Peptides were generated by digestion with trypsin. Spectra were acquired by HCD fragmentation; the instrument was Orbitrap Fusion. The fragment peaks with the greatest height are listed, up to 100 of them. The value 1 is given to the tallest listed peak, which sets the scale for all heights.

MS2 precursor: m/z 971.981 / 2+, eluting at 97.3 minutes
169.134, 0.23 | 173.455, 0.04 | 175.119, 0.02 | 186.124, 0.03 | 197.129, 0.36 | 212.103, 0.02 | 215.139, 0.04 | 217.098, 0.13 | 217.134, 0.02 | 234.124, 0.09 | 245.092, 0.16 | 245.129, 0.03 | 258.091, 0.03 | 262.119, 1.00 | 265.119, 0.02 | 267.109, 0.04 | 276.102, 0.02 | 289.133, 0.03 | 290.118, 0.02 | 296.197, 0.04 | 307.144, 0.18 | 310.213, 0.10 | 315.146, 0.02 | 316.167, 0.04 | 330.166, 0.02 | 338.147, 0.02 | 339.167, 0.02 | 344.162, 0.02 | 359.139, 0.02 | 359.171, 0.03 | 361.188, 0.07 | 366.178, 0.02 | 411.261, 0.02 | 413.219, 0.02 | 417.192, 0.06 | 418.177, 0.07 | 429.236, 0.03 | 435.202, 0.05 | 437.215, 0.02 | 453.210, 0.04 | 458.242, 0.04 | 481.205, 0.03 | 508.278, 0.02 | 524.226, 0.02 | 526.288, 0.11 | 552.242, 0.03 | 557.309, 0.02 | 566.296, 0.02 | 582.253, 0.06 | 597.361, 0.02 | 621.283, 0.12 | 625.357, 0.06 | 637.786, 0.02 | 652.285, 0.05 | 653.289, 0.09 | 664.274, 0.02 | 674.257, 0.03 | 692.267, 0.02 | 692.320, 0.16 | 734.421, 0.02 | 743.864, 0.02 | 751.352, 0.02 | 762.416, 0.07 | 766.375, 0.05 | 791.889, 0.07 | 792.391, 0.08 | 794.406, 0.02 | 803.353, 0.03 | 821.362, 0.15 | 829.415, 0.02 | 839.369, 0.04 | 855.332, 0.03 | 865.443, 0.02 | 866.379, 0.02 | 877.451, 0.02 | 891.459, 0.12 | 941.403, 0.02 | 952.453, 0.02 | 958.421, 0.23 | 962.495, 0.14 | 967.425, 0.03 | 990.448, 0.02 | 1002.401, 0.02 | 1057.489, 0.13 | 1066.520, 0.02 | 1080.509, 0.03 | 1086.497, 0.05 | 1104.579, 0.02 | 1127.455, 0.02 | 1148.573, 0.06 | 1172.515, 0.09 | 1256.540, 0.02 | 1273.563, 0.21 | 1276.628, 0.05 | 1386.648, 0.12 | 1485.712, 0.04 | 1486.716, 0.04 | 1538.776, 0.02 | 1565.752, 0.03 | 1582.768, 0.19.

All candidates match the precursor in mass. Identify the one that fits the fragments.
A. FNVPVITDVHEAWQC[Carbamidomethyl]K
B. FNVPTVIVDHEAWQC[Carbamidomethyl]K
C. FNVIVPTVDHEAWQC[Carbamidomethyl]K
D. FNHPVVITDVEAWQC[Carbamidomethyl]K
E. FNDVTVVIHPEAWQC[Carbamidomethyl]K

Candidate A: FNVPVITDVHEAWQC[Carbamidomethyl]K. Count of matched b and y ions: 17 for A, 13 for B, 12 for C, 6 for D and 6 for E.

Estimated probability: 99%
Matched peaks: 169.13 = int VP-CO; 197.13 = int VP; 215.14 = int IT; 234.12 = a2; 245.09 = b2-NH3; 262.12 = b2; 267.11 = int HE; 289.13 = y2-H2O; 290.12 = y2-NH3; 296.20 = int VPV; 307.14 = y2; 310.21 = int PVI; 315.15 = int WQ; 330.17 = int ITD; 338.15 = int HEA; 344.16 = b3-NH3; 361.19 = b3; 366.18 = int VHE; 411.26 = int PVIT; 417.19 = y3-H2O; 418.18 = y3-NH3; 429.24 = int VITD; 435.20 = y3; 437.22 = int VHEA; 453.21 = int TDVH; 458.24 = b4; 481.21 = int DVHE; 524.23 = int HEAW; 526.29 = int PVITD; 557.31 = b5; 621.28 = y4; 625.36 = int PVITDV; 692.32 = y5; 791.89 = y13²⁺; 792.39 = y13²⁺ M+1; 803.35 = y6-H2O; 821.36 = y6; 941.40 = y7-NH3; 958.42 = y7; 1057.49 = y8; 1104.58 = b10-H2O; 1172.52 = y9; 1256.54 = y10-NH3; 1273.56 = y10; 1386.65 = y11; 1485.71 = y12; 1486.72 = y12 M+1; 1565.75 = y13-NH3; 1582.77 = y13